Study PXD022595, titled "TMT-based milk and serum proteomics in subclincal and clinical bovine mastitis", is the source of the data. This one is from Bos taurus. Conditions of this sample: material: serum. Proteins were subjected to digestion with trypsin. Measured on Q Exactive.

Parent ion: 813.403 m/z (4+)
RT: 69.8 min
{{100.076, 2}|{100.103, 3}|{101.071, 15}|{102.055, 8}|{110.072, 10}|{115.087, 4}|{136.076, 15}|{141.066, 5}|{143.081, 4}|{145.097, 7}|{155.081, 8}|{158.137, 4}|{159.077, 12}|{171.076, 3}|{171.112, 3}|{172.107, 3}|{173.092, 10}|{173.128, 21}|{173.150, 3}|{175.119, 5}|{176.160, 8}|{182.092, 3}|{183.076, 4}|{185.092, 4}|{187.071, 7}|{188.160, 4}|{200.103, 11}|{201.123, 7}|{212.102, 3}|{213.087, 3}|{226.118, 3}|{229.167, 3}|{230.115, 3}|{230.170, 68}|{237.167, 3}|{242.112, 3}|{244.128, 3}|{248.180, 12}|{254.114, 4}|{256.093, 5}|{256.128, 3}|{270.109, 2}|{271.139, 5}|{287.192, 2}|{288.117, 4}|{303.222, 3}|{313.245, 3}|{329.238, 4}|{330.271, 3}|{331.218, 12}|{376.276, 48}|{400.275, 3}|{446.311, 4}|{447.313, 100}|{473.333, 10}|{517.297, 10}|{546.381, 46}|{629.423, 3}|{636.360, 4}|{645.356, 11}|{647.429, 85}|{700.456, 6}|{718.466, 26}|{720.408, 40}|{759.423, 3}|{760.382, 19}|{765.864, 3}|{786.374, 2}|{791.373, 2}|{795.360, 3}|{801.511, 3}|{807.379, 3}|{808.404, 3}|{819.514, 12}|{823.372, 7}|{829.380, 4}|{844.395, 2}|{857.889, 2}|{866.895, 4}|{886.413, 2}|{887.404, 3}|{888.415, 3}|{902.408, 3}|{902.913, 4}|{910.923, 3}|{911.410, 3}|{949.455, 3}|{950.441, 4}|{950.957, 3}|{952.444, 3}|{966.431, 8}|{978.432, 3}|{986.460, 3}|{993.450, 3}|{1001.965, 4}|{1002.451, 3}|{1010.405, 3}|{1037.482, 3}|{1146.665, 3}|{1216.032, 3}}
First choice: (+229.16)-TWQDCDYK(+229.16)DSAQAATGECTATVAK(+229.16)
Probability correct: 0.99
Mods: a TMT 6/10/11-plex tag on the N-terminus, a TMT 6/10/11-plex tag on K8 and a TMT 6/10/11-plex tag on K24
Molecular formula: C130[13C]12H223N32[15N]3O47S2
Calculated monoisotopic mass: 3249.5891 Da
Bond coverage: 12 of 23
Precursor neutral mass: 3249.583 Da
Annotated peaks: imm. Q at 101.071; imm. E at 102.055; int. AA-CO at 115.087; imm. Y at 136.076; int. SA-H2O at 141.066; int. AA at 143.081; int. AT-CO at 145.097; int. AT-H2O at 155.081; int. SA at 159.077; int. VA at 171.112; int. AQ-CO at 172.107; int. AT at 173.092; int. TV-CO at 173.128; int. GE at 187.071; int. AQ at 200.103; int. TV at 201.123; int. ATG-H2O at 212.102; int. AAT-H2O at 226.118; int. ATG at 230.115; whole tag at 230.170; int. AAT at 244.128; int. TGE-H2O at 270.109; int. AQA at 271.139; int. TGE at 288.117; a1+ at 303.222; b1+ at 331.218; y1+ at 376.276; y2+ at 447.313; b2+ at 517.297; y3+ at 546.381; y4-H2O+ at 629.423; b3+ at 645.356; y4+ at 647.429; y5-H2O+ at 700.456; y5+ at 718.466; b4+ at 760.382; b9++ at 807.379; y6+ at 819.514; b11++ at 886.413